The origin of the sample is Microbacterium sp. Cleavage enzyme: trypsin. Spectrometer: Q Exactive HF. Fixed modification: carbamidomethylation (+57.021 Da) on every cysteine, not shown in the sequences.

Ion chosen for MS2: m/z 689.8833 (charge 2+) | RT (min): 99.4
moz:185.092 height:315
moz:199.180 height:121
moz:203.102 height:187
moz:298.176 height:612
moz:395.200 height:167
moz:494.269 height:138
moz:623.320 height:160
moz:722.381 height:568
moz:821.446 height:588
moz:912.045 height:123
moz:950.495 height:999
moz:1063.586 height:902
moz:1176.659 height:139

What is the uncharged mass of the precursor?
By the relation M = (m/z − 1.00728) × 2, M is 1377.752 Da.

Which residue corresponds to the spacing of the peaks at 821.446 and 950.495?
Here the gap is 129.049, a match for glutamate (E) with its residue mass of 129.043.

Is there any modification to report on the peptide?
None to report.

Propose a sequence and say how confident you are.
TTILEVVEVGYR
Confidence: confident
Close rivals: none close

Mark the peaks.
395.20: y3
494.27: y4
623.32: y5
722.38: y6
821.45: y7
950.50: y8
1063.59: y9
1176.66: y10
203.10: b2
185.09: b2-H2O
298.18: b3-H2O

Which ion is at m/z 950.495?
The m/z 950.495 peak is y8, meaning the last 8 residues (EVVEVGYR), charge 1+.